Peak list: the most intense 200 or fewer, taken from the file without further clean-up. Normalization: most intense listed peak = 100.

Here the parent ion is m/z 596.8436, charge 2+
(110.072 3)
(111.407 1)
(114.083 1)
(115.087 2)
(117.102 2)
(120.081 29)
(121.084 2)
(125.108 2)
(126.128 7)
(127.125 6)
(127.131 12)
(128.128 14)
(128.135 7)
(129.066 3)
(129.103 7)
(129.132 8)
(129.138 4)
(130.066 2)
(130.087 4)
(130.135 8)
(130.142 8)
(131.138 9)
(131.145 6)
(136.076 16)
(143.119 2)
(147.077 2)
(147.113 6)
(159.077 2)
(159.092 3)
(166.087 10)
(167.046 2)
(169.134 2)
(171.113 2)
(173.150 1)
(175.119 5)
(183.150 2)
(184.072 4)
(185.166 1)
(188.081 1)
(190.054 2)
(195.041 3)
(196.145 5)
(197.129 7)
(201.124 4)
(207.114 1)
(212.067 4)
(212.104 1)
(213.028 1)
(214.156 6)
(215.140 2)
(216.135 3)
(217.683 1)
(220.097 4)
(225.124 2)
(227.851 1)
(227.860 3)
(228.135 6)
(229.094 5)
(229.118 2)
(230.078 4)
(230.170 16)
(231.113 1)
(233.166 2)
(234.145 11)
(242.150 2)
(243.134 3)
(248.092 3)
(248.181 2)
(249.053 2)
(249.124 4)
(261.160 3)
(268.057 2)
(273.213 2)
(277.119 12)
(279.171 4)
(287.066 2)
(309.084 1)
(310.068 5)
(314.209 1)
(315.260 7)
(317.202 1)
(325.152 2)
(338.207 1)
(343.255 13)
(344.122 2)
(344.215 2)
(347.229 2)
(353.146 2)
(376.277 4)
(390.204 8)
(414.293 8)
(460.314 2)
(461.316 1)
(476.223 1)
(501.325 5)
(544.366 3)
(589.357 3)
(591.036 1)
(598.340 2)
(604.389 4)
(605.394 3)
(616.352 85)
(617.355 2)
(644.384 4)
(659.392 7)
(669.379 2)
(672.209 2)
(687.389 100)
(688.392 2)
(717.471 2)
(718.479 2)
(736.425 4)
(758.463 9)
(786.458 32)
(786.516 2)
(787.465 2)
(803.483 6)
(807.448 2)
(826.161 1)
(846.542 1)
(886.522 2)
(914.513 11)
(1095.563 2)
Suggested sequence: [+229.1629]-IASDAVQIF
Posterior probability: 99%
Elemental formula: C52[13C]4H90N11[15N]O16 | Calculated mass: 1191.6702 Da | Precursor error: +2.0 ppm | Cleavages seen: 8 of 8 | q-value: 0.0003 | From protein: Medium-chain specific acyl-CoA dehydrogenase, mitochondrial (Mcad, Q9VSA3) | Precursor neutral mass: 1191.673 Da | Residues the ladder does not order: none
Peak labels:
b5: 687.389
b4: 616.352
b6: 786.458
immonium F: 120.081
cleaved tag: 230.170
reporter ion: 128.128
b1: 343.255
reporter ion: 127.131
b7: 914.513
y1: 166.087
reporter ion: 131.138
a6: 758.463
y3-NH3: 390.204
reporter ion: 129.132
b2: 414.293
reporter ion: 130.135
reporter ion: 130.142
reporter ion: 126.128
a1: 315.260
a5: 659.392
reporter ion: 128.135
reporter ion: 127.125
int(QI-CO): 214.156
reporter ion: 131.145
int(VQ): 228.135
b3: 501.325
y2: 279.171
reporter ion: 129.138
y2-H2O: 261.160
a7: 886.522
b5-H2O: 669.379
b4 iso1: 617.355
b5 iso1: 688.392
immonium F iso1: 121.084
b6 iso1: 787.465
int(AS): 159.077
int(QI): 242.150
int(AV): 171.113
int(AV-CO): 143.119

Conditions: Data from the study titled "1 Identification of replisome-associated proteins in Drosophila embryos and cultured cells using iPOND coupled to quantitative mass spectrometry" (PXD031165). Taxon: Drosophila melanogaster. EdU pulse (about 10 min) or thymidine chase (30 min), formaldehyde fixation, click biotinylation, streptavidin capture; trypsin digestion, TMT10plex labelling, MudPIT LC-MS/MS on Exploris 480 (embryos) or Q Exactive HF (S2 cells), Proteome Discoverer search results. Sample details: extract: iPOND streptavidin pull-down of EdU-labelled nascent chromatin; multiplexed conditions: EdU pulse and thymidine chase replicates. Enzyme: trypsin. Dissociation method: HCD.